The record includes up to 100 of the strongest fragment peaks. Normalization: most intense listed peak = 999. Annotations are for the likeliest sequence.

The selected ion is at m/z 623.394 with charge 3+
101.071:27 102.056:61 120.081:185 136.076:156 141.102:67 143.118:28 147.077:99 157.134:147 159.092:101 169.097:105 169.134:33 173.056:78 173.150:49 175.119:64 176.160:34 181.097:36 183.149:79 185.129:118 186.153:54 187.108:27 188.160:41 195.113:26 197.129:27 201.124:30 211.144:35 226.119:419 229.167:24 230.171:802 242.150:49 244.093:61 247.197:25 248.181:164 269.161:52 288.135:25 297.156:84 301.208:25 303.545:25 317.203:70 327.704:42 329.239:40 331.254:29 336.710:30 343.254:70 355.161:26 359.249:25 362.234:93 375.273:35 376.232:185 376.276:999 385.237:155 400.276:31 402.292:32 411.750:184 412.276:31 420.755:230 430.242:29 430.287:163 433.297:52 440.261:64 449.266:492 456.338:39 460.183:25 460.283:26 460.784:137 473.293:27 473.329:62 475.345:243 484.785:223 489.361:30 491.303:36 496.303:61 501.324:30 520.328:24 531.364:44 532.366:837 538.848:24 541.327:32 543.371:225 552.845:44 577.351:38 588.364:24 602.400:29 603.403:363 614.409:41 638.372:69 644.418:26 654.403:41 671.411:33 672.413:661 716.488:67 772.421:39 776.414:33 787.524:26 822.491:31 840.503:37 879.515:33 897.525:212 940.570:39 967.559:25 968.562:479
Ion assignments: y1 +K(+229.16) at 376.276; y2 +V at 475.345; y3 +G at 532.366; y4 +A at 603.403; y5 +I at 716.488; y6 +A at 787.524; b1 +(+229.16)-S at 317.203; b2 +I at 430.287; b3 +L at 543.371; b4 +E at 672.413; b6 +PA at 840.503; b7 +G at 897.525; b8 +A at 968.562; y1-NH3 at 359.249; b2-H2O at 412.276; b4-H2O at 654.403; b6-H2O at 822.491; b7-H2O at 879.515; a2 at 402.292; a4 at 644.418; a8 at 940.570; internal-PA-CO at 141.102; internal-AL-CO at 157.134; internal-PA at 169.097; internal-AL at 185.129; internal-PAG at 226.119; internal-GAL at 242.150; internal-PAGA at 297.156; internal-EPAG at 355.161; immonium E at 102.056; intact tag at 230.171
First choice: (+229.16)-SILEPAGALAIAGVK(+229.16) 0.99
Cleavages seen: 13 of 14; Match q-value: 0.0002; Protein's organism: Emiliania huxleyi; Order not fixed by the main ion series: P5-A6

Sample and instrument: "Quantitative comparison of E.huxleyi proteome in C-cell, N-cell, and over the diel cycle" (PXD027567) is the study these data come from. Derived from Emiliania huxleyi. Cells sonicated in SDS buffer, FASP/on-filter tryptic digest, TMT labelling, C18 desalting; nanoLC (EASY-nLC 1000, C18, 4 h gradient) on Q Exactive HF. Digest: trypsin. Tandem mass spectra were obtained on Q Exactive HF by means of HCD fragmentation.